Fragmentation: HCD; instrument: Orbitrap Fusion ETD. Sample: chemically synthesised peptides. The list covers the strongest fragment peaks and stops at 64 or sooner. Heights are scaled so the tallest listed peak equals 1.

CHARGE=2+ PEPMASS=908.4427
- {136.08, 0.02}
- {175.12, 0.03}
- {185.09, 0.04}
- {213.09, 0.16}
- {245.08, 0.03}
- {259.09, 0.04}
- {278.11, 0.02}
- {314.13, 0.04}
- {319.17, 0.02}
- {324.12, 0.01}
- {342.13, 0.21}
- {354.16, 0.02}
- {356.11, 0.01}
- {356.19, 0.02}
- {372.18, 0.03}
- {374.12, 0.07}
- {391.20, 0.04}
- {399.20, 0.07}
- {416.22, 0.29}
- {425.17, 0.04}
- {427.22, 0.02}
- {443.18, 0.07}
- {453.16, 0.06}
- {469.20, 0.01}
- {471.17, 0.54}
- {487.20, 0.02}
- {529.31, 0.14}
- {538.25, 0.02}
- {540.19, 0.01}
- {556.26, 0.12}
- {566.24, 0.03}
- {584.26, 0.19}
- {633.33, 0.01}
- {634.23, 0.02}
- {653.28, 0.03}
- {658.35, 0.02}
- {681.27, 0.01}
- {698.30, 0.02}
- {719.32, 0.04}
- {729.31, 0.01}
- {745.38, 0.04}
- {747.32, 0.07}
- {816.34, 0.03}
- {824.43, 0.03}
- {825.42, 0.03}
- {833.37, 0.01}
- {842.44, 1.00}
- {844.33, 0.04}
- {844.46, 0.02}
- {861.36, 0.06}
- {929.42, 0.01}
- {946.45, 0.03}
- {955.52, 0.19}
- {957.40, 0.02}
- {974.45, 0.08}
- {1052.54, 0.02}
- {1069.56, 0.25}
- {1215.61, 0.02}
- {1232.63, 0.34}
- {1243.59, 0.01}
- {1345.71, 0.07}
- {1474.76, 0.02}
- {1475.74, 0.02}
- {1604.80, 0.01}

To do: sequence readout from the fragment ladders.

Precursor m/z 908.4427, charge 2+, neutral mass 1814.871 Da.

y series | from C-terminus | start H2O + H+ (19.018):
y1 175.12: +156.10 = R
y3 319.17: +144.05 = a mass that would fit G + S
y4 416.22: +97.05 = P
y5 529.31: +113.09 = L/I
y6 658.35: +129.04 = E
y7 745.38: +87.03 = S
y8 842.44: +97.06 = P
y9 955.52: +113.08 = L/I
y10 1069.56: +114.04 = N
y11 1232.63: +163.07 = Y
y12 1345.71: +113.08 = L/I
y13 1474.76: +129.05 = E
Remaining mass between the last y ion and MH+: 341.12 = residues left unassigned

The b series goes from the N-terminus, and its starting value is a proton (1.007):
b2 213.09: +212.08 = a mass that would fit D + P
b3 342.13: +129.04 = E
b4 471.17: +129.04 = E
b5 584.26: +113.09 = L/I
b6 747.32: +163.06 = Y
b7 861.36: +114.04 = N
b8 974.45: +113.09 = L/I

Reading, N- to C-terminus: [gap 212.08]EELYNLPSELP[gap 144.05]R (unresolved stretches are given as masses). Any L could be I.

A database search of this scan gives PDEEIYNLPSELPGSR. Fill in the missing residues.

The gap of 212.08 is PD, calculated 212.080.
The gap of 144.05 is GS, calculated 144.053.
Its calculated mass is 1814.869 Da, and the precursor gives 1814.871.

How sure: secure
Annotation: 175.12 (y1); 319.17 (y3); 416.22 (y4); 529.31 (y5); 658.35 (y6); 745.38 (y7); 842.44 (y8); 955.52 (y9); 1069.56 (y10); 1232.63 (y11); 1345.71 (y12); 1474.76 (y13); 213.09 (b2); 342.13 (b3); 471.17 (b4); 584.26 (b5); 747.32 (b6); 861.36 (b7); 974.45 (b8); 399.20 (y4-17); 824.43 (y8-18); 825.42 (y8-17); 1052.54 (y10-17); 1215.61 (y11-17); 324.12 (b3-18); 453.16 (b4-18); 566.24 (b5-18); 729.31 (b6-18); 844.33 (b7-17); 185.09 (a2); 314.13 (a3); 443.18 (a4); 556.26 (a5); 719.32 (a6); 833.37 (a7); 946.45 (a8); 245.08 (internal DE); 259.09 (internal EE); 278.11 (internal YN); 354.16 (internal EEI-18); 356.11 (internal DEE-18); 372.18 (internal EEI); 374.12 (internal DEE); 391.20 (internal IYN); 427.22 (internal LPSE); 487.20 (internal DEEI); 136.08 (Imm-Y); 1475.74 (y13 13C)